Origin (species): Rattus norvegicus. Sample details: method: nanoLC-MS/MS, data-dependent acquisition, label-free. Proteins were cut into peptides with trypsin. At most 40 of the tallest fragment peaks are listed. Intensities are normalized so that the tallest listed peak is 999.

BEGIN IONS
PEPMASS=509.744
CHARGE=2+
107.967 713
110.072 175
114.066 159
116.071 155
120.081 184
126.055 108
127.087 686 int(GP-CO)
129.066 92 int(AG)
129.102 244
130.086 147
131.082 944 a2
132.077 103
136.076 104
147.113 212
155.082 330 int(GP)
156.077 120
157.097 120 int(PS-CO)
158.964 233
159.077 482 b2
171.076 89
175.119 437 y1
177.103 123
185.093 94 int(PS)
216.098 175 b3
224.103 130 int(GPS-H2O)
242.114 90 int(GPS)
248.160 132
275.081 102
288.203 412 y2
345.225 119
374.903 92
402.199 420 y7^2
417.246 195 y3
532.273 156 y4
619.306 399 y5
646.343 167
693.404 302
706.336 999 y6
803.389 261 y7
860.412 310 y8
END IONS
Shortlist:
  SAGPSSDEIR: confident
Chemical formula: C40H67N13O18 | Intensity explained: 64% | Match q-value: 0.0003 | Residues whose order the peaks leave open: S1-A2